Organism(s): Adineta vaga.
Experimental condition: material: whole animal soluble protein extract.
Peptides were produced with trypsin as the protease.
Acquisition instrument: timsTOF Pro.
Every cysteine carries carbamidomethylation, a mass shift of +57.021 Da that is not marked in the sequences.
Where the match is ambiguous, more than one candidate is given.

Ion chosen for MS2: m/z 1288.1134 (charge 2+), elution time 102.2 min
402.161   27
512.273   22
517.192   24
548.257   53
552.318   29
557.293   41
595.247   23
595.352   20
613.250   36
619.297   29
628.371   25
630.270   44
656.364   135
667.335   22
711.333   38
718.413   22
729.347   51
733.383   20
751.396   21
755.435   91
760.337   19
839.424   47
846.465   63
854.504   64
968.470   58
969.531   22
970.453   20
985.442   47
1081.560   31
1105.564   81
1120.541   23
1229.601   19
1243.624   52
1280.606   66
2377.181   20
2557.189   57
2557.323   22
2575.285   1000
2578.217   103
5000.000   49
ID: SNAEDIVQEMLTYLETADYTIR
Confidence: 90%
Elemental formula: C111H175N27O41S | Monoisotopic mass: 2574.2159 Da | Error: -1.4 ppm | Explained intensity: 15% | Bonds covered: 9 of 21 | Measured neutral mass: 2574.212 Da
Interpreted peaks:
552.318,y4
667.335,y5
839.424,y7
968.470,y8
1081.560,y9
402.161,b4
517.192,b5
630.270,b6
729.347,b7
613.250,b6-NH3
711.333,b7-H2O